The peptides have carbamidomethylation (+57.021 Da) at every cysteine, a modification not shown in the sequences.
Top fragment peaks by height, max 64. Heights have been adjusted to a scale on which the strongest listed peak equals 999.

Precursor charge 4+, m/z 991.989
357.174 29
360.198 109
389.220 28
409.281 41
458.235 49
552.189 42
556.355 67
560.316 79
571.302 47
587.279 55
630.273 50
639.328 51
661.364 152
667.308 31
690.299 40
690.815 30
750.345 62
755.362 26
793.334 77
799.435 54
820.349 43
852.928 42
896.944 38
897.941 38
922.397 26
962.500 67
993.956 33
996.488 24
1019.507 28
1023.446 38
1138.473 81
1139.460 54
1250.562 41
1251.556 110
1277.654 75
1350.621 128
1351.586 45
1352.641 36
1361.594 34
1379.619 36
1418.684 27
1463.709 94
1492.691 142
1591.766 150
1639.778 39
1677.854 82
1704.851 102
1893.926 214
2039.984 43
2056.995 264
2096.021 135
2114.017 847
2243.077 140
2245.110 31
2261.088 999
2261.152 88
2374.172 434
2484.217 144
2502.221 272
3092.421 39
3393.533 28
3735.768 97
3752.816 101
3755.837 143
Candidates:
- LVPVFNEYGDTDIQIFGYTDNTGKPEYNLTLSGQR [99%]
Chemical formula: C178H266N44O59; Theoretical neutral mass: 3963.9167 Da; Protein's organism: Flavobacterium johnsoniae; Observed mass: 3963.927 Da; Order not fixed by the main ion series: L1-V4, N6-E7, G9-D12, N21-K24, P25-L29, L31-S32, G33-R35
Matched peaks:
357.174 internal-DIQ
360.198 y3
389.220 internal-QIF
409.281 b4
556.355 b5
560.316 y5
587.279 internal-PVFNE
639.328 y11²⁺
661.364 y6
750.345 internal-PVFNEY
799.435 b7
896.944 y16²⁺
962.500 b8
1277.654 y11
1350.621 b12
1463.709 b13
1591.766 b14
1677.854 y15
1704.851 b15
1893.926 y17
2039.984 y18-NH3
2056.995 y18
2096.021 y19-H2O
2114.017 y19
2243.077 y20-H2O
2261.088 y20
2374.172 y21
2484.217 y22-H2O
2502.221 y22
3735.768 y33-NH3

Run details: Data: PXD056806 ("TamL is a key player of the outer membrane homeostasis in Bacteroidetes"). Organism of origin: Flavobacterium johnsoniae. Digestion was done with trypsin. Instrument for these spectra: timsTOF Pro.